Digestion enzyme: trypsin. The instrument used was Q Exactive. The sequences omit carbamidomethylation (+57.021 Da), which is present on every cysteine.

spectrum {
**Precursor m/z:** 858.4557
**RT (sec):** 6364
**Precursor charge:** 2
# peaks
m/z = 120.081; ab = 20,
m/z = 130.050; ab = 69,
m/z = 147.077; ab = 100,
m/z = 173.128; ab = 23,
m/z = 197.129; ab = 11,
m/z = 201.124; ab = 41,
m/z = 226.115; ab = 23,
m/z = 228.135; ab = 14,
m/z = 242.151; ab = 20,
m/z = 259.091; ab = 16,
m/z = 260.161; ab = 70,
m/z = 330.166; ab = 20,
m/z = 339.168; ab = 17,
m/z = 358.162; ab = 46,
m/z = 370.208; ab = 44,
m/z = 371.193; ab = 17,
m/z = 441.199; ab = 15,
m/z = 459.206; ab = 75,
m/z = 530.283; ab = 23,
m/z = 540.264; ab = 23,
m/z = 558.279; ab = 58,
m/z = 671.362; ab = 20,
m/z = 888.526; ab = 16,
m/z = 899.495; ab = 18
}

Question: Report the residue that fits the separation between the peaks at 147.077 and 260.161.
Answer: Measured gap 113.084 versus residue mass 113.084: a match to leucine or isoleucine (L/I).

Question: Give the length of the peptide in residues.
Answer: A total of 15 residues.

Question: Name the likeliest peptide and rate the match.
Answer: SIEEVISTIEQVQLQ
Probability: 99%

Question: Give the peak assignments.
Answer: 130.050 [y1-NH3]; 147.077 [y1]; 173.128 [a2]; 201.124 [b2]; 228.135 [int QV]; 242.151 [y2-H2O]; 259.091 [int EE]; 260.161 [y2]; 330.166 [b3]; 358.162 [int EEV]; 370.208 [y3-H2O]; 371.193 [y3-NH3]; 441.199 [b4-H2O]; 459.206 [b4]; 530.283 [a5]; 540.264 [b5-H2O]; 558.279 [b5]; 671.362 [b6]